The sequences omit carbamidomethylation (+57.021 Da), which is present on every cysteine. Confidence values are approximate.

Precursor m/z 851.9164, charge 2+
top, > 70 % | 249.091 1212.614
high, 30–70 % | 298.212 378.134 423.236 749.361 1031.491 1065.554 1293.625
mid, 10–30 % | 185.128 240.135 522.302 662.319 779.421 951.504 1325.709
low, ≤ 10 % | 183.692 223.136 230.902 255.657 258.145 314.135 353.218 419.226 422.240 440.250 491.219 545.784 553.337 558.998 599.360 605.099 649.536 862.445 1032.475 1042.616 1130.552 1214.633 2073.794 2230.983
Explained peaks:
b_2: 249.091
b_3-CH4SO: 314.135
b_3: 378.134
y_3: 423.236
b_4: 491.219
y_4: 522.302
y_6: 779.421
y_8: 951.504
y_9: 1065.554
y_10: 1212.614
y_11: 1325.709
Assignment: M(+15.99)TEIFNTAAWVFTR - 99%
Modifications: oxidation on M1 | Chemical formula: C78H115N19O22S | Error: -0.1 ppm | Backbone bonds with an ion: 8 of 13 | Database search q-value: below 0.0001 | From protein: Uncharacterized protein (NVIE_023310, A0A060HJ35) | Location: 212-225 | Measured neutral mass: 1701.818 Da | Order taken from the database: M1-T2, T7-A8, A9-W10, F12-R14

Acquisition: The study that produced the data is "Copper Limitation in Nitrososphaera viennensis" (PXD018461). Sampled organism(s): Nitrososphaera viennensis EN76. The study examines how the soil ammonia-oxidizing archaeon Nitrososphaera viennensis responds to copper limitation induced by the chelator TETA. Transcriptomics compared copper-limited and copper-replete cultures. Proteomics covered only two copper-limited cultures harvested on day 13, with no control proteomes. Sample conditions: strain: EN76; material: cells; treatment: copper limitation (TETA chelator); time: 13 days; extract: TRIzol protein extract. Peptides were produced with trypsin as the protease. Note that the instrument was Q Exactive Plus. The peak lists were processed by MaxQuant, which moves fragments of known charge to their 1+ m/z.